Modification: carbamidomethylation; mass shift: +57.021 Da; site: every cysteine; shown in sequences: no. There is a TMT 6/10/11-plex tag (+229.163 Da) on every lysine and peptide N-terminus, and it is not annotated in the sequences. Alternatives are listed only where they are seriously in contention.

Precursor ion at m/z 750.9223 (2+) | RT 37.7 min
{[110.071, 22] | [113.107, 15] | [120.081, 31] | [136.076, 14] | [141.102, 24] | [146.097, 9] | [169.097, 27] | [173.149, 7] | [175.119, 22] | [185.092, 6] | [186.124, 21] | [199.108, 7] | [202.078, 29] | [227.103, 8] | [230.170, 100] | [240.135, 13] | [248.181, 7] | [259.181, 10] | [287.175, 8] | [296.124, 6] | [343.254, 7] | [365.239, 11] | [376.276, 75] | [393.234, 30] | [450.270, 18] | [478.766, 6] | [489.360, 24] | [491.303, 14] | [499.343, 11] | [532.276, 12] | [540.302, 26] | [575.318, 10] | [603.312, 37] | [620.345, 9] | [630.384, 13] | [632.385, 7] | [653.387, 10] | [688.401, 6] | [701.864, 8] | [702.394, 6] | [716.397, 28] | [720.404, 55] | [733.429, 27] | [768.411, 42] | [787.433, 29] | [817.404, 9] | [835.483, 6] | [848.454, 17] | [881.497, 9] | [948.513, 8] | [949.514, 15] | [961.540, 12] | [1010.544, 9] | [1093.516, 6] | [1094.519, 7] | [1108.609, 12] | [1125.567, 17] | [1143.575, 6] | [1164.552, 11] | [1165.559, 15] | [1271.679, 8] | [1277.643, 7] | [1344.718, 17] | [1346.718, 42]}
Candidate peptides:
1. YFIDLEDK	0.99
Modifications: only the fixed ones
Monoisotopic mass: 1499.8277 Da
Matched intensity: 43%
Bonds covered: 7 of 7
Cleavage: one end was not made by the enzyme
Order taken from the database: none
Assignments: cleaved tag at 230.170, y1+ at 376.276, b4+ at 768.411, immonium F at 120.081, b1+ at 393.234, y4-NH3+ at 716.397, y4+ at 733.429, b2+ at 540.302, b7+ at 1125.567, y5+ at 848.454, y2+ at 491.303, immonium Y at 136.076, y7+ at 1108.609, y6+ at 961.540, a1+ at 365.239, b3+ at 653.387, y3+ at 620.345, b6+ at 1010.544, b5+ at 881.497

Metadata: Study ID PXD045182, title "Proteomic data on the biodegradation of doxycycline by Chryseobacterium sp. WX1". Sample organism: Chryseobacterium sp. P567. Sample conditions: strain: WX1; material: cells; time: 24 h; medium: doxycycline degradation medium. Digestion enzyme: trypsin. Data were collected with HCD fragmentation on Orbitrap Exploris 480.